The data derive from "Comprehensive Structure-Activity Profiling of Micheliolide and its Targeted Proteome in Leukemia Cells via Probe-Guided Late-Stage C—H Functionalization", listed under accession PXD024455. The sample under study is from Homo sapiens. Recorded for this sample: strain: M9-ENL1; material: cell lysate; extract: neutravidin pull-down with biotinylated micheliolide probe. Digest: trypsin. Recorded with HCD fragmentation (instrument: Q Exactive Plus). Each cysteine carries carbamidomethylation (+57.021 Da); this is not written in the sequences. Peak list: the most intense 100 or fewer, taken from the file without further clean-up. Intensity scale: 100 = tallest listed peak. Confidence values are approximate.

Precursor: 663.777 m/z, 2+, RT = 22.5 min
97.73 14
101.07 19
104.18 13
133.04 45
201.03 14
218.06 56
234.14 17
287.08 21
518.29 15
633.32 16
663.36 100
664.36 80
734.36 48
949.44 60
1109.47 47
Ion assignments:
  234.14 y2
  518.29 y5
  633.32 y6
  734.36 y7
  949.44 y9
  1109.47 y10
  218.06 b2
  101.07 Imm-Q
  133.04 Imm-C(cam)
ID: GCCSQTDGLNSK (0.99)
Modifications: only the fixed ones | Theoretical neutral mass: 1325.5340 Da | Source protein: Serine-protein kinase ATM (ATM, Q13315) | Stretches of unproven order: G1-C2, S4-Q5, G8-N10, S11-K12